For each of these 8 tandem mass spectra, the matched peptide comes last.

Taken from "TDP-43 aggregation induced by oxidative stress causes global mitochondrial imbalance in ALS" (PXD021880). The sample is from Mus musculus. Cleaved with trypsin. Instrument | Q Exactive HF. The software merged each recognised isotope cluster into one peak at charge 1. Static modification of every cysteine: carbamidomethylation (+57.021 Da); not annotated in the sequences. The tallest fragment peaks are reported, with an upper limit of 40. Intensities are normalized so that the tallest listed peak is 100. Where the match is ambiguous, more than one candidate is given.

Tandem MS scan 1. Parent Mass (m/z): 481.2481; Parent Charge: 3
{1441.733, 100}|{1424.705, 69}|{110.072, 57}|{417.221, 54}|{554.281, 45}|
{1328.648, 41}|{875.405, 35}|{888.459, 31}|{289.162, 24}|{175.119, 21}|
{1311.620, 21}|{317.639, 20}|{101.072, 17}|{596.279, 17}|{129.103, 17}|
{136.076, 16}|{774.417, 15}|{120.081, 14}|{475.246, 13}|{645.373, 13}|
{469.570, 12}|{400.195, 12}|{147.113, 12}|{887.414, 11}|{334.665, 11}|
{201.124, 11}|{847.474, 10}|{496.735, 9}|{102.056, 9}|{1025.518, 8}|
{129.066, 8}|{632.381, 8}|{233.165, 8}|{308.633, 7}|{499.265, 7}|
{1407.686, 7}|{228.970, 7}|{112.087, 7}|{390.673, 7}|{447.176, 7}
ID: IFRVEENHQNR
Confidence: secure
What each peak is:
101.072,imm(Q)
102.056,imm(E)
110.072,imm(H)
112.087,imm(R-NH3)
120.081,imm(F)
175.119,y(1)+
233.165,a(2)+
289.162,y(2)+
334.665,y(5)++
390.673,y(6)-NH3++
400.195,y(3)-NH3+
417.221,y(3)+
475.246,precursor-H2O+++
554.281,y(4)+
645.373,b(5)+
774.417,b(6)+
888.459,b(7)+
1025.518,b(8)+
1311.620,y(10)-NH3+
1328.648,y(10)+
1441.733,precursor+

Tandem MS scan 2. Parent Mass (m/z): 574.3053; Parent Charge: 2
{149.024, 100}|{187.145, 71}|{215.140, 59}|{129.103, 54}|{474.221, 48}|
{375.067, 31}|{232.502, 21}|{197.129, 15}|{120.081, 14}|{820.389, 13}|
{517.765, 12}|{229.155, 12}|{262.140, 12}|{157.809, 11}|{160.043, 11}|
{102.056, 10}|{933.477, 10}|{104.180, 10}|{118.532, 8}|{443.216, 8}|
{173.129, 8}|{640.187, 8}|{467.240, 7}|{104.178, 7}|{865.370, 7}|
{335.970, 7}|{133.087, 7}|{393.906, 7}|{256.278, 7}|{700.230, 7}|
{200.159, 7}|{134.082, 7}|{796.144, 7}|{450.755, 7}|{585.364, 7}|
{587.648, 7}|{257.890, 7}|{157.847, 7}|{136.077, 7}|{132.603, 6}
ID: LTLSMKPDDK
Confidence: secure
What each peak is:
129.103,y(1)-H2O+
187.145,a(2)+
197.129,b(2)-H2O+
215.140,b(2)+
262.140,y(2)+
467.240,y(8)++
474.221,y(4)+
517.765,y(9)++
820.389,y(7)+
933.477,y(8)+

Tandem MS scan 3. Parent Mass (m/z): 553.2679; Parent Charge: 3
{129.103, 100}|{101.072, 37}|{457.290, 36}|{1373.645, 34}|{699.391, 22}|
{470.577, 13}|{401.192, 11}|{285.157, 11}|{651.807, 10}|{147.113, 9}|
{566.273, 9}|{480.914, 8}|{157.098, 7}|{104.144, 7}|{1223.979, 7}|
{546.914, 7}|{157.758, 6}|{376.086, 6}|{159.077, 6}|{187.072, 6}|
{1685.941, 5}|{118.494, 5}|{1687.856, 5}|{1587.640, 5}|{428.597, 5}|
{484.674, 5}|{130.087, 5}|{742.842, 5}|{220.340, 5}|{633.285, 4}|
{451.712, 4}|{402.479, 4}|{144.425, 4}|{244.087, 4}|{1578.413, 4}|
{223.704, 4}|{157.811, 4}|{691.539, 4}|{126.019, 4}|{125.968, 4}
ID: GVQAGNSDTEGGQPGRK
Confidence: probable
What each peak is:
101.072,imm(Q)
129.103,a(2)+
130.087,y(1)-NH3+
147.113,y(1)+
157.098,b(2)+
159.077,internal-EG-CO
187.072,internal-EG
285.157,b(3)+
457.290,y(4)+
566.273,y(11)++
651.807,y(13)++
699.391,y(7)+
742.842,y(15)-NH3++
1373.645,y(14)+

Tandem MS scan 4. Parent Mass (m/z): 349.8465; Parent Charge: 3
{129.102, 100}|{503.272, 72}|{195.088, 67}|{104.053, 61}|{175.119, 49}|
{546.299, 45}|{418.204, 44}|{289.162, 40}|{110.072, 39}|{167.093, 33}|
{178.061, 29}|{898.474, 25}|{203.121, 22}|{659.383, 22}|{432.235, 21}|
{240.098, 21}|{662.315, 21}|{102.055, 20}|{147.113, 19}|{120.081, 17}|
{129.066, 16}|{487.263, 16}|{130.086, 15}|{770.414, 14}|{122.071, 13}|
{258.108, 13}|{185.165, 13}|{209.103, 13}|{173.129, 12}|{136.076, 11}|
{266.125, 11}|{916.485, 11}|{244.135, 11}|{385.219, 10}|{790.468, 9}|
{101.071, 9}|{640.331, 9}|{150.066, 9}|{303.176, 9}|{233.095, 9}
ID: MEQIKENR
Confidence: secure
What each peak is:
101.071,imm(Q)
102.055,imm(E)
104.053,imm(M)
175.119,y(1)+
233.095,a(2)+
289.162,y(2)+
385.219,y(6)-H2O++
418.204,y(3)+
546.299,y(4)+
659.383,y(5)+
770.414,y(6)-NH3+
898.474,y(7)-H2O+
916.485,y(7)+

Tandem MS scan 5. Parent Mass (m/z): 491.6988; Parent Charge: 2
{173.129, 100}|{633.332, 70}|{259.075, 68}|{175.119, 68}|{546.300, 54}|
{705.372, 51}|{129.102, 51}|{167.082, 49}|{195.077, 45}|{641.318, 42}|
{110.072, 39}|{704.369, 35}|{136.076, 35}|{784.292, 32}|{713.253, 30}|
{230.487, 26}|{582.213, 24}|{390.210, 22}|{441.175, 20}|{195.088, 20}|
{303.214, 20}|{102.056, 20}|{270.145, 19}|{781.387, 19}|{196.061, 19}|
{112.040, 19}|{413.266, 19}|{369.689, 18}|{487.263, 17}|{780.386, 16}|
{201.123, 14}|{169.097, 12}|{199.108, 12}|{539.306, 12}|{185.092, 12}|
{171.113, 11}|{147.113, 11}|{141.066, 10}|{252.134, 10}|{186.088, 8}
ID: TPAMCSCR
Confidence: secure
What each peak is:
171.113,a(2)+
175.119,y(1)+
199.108,b(2)+
252.134,b(3)-H2O+
270.145,b(3)+
441.175,y(7)++
582.213,y(4)+
713.253,y(5)+
784.292,y(6)+

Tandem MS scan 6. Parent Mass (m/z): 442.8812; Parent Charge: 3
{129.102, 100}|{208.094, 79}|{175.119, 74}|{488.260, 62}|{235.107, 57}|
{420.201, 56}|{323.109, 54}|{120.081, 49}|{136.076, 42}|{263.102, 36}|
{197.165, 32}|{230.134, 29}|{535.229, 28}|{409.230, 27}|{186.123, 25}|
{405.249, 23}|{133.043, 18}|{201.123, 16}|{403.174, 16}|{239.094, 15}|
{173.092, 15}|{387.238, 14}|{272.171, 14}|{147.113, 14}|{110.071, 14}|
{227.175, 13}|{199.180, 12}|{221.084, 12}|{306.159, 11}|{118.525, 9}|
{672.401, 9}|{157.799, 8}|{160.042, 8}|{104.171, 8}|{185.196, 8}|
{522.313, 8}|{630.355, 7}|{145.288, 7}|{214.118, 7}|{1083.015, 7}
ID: KYLLNCDNMR
Confidence: secure
What each peak is:
133.043,imm(C(cam))
136.076,imm(Y)
175.119,y(1)+
306.159,y(2)+
387.238,b(3)-H2O+
403.174,y(3)-NH3+
405.249,b(3)+
420.201,y(3)+
535.229,y(4)+

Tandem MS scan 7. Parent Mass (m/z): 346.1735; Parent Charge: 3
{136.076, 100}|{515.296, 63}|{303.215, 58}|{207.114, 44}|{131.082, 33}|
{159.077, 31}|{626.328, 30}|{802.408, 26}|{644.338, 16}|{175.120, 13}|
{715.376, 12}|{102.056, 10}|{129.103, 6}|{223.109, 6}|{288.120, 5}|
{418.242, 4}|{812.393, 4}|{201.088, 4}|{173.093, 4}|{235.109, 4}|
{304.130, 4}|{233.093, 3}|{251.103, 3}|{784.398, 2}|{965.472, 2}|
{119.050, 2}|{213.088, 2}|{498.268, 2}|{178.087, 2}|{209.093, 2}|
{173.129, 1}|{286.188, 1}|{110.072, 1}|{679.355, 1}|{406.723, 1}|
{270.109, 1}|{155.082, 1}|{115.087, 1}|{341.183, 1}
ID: AYSAEPDKR
Confidence: secure
What each peak is:
102.056,imm(E)
131.082,internal-SA-CO
136.076,imm(Y)
159.077,internal-SA
173.093,internal-AE-CO
175.120,y(1)+
201.088,internal-AE
207.114,a(2)+
213.088,internal-PD
223.109,internal-YS-CO
233.093,internal-YS-H2O
235.109,b(2)+
251.103,internal-YS
270.109,internal-SAE-H2O
286.188,y(2)-NH3+
288.120,internal-SAE
303.215,y(2)+
304.130,b(3)-H2O+
341.183,internal-PDK
418.242,y(3)+
498.268,y(4)-NH3+
515.296,y(4)+
626.328,y(5)-H2O+
644.338,y(5)+
715.376,y(6)+
784.398,y(7)-H2O+
802.408,y(7)+
965.472,y(8)+

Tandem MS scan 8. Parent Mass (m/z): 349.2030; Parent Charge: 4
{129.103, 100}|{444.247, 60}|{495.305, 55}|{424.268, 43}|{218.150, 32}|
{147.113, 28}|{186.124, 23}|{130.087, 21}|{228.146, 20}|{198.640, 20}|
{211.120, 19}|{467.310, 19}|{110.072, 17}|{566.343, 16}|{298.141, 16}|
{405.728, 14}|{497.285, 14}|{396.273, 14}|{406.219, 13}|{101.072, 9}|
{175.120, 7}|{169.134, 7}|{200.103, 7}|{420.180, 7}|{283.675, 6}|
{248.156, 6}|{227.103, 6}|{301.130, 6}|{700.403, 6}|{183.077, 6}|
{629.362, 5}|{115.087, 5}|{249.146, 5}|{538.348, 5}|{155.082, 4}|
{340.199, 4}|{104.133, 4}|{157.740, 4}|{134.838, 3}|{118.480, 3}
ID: ARPVAAQAGKPEAK
Confidence: secure
What each peak is:
101.072,imm(Q)
129.103,y(1)-H2O+
130.087,y(1)-NH3+
147.113,y(1)+
186.124,internal-GK
200.103,internal-AQ
211.120,b(2)-NH3+
218.150,y(2)+
227.103,internal-PE
228.146,b(2)+
248.156,b(5)++
283.675,b(6)++
298.141,internal-PEA
396.273,a(4)+
405.728,y(8)-H2O++
406.219,y(8)-NH3++
424.268,b(4)+
444.247,y(4)+
467.310,a(5)+
495.305,b(5)+
538.348,a(6)+
566.343,b(6)+
629.362,y(6)+
700.403,y(7)+